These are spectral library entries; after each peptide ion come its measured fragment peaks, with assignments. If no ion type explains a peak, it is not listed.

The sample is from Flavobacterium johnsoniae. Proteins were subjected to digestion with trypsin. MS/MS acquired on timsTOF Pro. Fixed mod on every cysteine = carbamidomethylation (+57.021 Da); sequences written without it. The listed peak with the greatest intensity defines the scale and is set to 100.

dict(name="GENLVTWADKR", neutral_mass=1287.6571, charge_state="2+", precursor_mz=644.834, mzs=[244.095, 273.116, 301.115, 303.217, 386.206, 388.709, 414.197, 489.281, 496.245, 551.808, 614.323, 636.338, 675.357, 758.384, 776.406, 782.383, 875.475, 986.466, 988.561, 1102.609, 1103.609], intensities=[6, 9, 26, 5, 14, 8, 31, 13, 4, 21, 7, 9, 50, 5, 100, 12, 51, 8, 6, 6, 7], assignment=["EN internal", "a3", "b3", "y2", "a4", "y6 2+", "b4", "y4", "b5-NH3", "y9 2+", "b6", "prec-NH3 2+", "y5", "y6-H2O", "y6", "b7-H2O", "y7", "b9", "y8", "y9", "y9 M+1"])
P(correct): 99%

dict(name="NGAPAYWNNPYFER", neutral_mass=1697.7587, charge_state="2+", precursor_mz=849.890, mzs=[226.078, 243.105, 411.192, 574.261, 711.348, 764.361, 825.383, 841.378, 874.385, 939.436, 1125.508, 1288.570, 1456.661], intensities=[2, 7, 6, 23, 33, 2, 7, 3, 4, 9, 22, 8, 100], assignment=["b3-NH3", "b3", "b5", "b6", "y5", "y12 2+", "y6", "prec-NH3 2+", "b8", "y7", "y8", "y9", "y11"])
P(correct): 99%

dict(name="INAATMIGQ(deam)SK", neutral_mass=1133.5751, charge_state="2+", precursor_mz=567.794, mzs=[228.133, 244.127, 271.178, 281.161, 299.170, 345.173, 420.211, 502.739, 533.294, 664.327, 765.382, 836.419, 1004.483, 1021.493], intensities=[23, 8, 7, 17, 16, 7, 29, 9, 24, 10, 100, 70, 8, 94], assignment=["b2", "AAT internal", "a3", "b3-H2O", "b3", "y3-H2O", "y4", "y10-NH3 2+", "y5", "y6", "y7", "y8", "y10-NH3", "y10"])
P(correct): 95%

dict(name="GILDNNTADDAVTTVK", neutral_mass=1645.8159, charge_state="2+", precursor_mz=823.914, mzs=[347.230, 373.134, 445.170, 448.275, 513.271, 610.285, 627.308, 711.336, 729.854, 848.437, 919.473, 1020.523, 1134.556, 1199.542, 1248.619, 1363.625, 1476.712, 1500.714], intensities=[62, 15, 16, 83, 34, 17, 22, 44, 20, 75, 100, 82, 48, 14, 41, 19, 89, 19], assignment=["y3", "ADDA internal", "DNNT internal", "y4", "b5", "b6-NH3", "b6", "b7-NH3", "y14-H2O 2+", "y8", "y9", "y10", "y11", "b12", "y12", "y13", "y14", "b15"])
P(correct): 99%